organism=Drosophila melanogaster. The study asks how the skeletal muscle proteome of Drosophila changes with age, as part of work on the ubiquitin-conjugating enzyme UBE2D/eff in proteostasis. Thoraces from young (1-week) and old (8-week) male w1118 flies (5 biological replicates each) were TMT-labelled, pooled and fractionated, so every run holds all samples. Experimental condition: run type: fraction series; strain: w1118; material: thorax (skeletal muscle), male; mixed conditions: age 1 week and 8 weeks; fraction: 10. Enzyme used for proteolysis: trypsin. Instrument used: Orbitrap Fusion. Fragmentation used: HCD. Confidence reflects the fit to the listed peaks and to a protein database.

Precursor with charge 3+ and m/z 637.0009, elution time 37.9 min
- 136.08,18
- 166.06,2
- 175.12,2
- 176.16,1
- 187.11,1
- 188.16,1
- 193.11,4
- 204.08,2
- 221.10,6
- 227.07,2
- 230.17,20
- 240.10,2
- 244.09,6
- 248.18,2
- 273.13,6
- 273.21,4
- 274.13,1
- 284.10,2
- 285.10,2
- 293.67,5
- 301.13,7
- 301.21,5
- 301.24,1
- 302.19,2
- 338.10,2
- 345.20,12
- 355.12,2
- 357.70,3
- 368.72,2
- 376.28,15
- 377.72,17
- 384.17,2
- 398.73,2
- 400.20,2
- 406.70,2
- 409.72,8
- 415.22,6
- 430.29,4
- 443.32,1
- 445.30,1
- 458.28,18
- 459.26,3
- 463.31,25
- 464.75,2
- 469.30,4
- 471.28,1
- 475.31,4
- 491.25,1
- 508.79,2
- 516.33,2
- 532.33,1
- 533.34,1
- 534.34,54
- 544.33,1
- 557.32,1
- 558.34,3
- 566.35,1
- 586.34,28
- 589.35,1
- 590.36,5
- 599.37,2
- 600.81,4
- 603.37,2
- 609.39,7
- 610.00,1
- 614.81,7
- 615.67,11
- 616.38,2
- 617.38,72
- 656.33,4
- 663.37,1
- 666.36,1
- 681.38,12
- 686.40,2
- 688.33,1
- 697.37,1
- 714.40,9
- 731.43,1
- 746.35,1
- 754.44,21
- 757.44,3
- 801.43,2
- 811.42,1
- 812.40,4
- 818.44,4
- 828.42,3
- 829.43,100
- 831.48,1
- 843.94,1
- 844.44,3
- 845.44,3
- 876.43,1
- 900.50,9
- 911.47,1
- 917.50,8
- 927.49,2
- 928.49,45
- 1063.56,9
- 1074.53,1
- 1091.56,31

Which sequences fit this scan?
(tmt)-DLQQDVYHM(ox)ASK(tmt)
Assignment confidence: almost certain, 99%

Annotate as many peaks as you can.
{"829.43": "b5+", "617.38": "y4-CH4SO+", "534.34": "y3+", "928.49": "b6+", "1091.56": "b7+", "586.34": "b3+", "463.31": "y2+", "754.44": "y5-CH4SO+", "230.17": "tag ion", "458.28": "b2+", "136.08": "Y immonium", "377.72": "y5-CH4SO++", "376.28": "y1+", "681.38": "y4+", "345.20": "b1+", "615.67": "precursor-CH4SO+++", "714.40": "b4+", "1063.56": "a7+", "900.50": "a6+", "917.50": "y6-CH4SO+", "409.72": "y5++", "301.13": "internal-YH", "614.81": "b8++", "244.09": "internal-QD", "273.13": "internal-YH-CO", "812.40": "b5-NH3+", "818.44": "y5+", "430.29": "a2+", "459.26": "y6-CH4SO++", "558.34": "a3+", "686.40": "a4+", "400.20": "internal-VYH", "285.10": "internal-HM(ox)", "801.43": "a5+", "516.33": "y3-H2O+", "688.33": "b9++", "911.47": "b6-NH3+", "1074.53": "b7-NH3+", "697.37": "b4-NH3+", "491.25": "y6++", "663.37": "y4-H2O+", "445.30": "y2-H2O+", "811.42": "b5-H2O+"}